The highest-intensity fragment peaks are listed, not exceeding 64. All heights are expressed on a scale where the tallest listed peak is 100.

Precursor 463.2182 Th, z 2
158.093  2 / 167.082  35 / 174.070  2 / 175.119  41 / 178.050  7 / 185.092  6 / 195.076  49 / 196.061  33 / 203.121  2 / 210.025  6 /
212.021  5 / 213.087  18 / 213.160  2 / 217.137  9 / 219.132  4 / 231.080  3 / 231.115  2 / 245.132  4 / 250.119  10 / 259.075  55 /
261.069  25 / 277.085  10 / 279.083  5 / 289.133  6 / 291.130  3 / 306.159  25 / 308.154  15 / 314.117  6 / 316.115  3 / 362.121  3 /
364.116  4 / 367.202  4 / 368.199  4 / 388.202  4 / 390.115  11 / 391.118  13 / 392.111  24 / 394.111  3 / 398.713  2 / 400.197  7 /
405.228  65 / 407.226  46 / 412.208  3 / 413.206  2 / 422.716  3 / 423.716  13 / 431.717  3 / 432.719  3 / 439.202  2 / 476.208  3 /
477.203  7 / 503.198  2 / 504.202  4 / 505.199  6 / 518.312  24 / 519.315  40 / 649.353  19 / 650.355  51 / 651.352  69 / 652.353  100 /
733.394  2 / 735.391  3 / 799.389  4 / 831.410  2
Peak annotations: 175.119 is y1 +R, 306.159 is y2 +M, 405.228 is y3 +V, 518.312 is y4 +I, 649.353 is y5 +M, 277.085 is b2 +EM[Oxidation], 158.093 is y1-NH3, 289.133 is y2-NH3, 388.202 is y3-NH3, 213.087 is b2-CH4SO, 259.075 is b2-H2O, 390.115 is b3-H2O, 503.198 is b4-H2O
Possible sequences:
#1 EM[Oxidation]MIVMR (0.99)
Modified residues: oxidation on M2 | Calculated monoisotopic mass: 924.4231 Da | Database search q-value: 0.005 | Measured neutral mass: 924.422 Da | Order taken from the database: E1-M2

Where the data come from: Source species: Homo sapiens. MRN (Expi293F) with 80 bp dsDNA, ATP and ATM crosslinked with BS3, SDS-PAGE, in-gel trypsin digestion, C18 StageTips; EASY-nLC 1200 55 cm C18 column, Orbitrap Exploris 480 DDA top10, stepped HCD; xiSEARCH crosslink search. The sample: material: purified recombinant MRN complex with ATM and DNA; strain: Expi293F (expression host); treatment: BS3 crosslinking with 80 bp dsDNA, ATP and ATM; extract: in-gel trypsin digest. The proteins were cleaved with trypsin. Spectra from Orbitrap Exploris 480. Processing: isotope clusters collapsed and converted to charge 1; other peaks left as measured.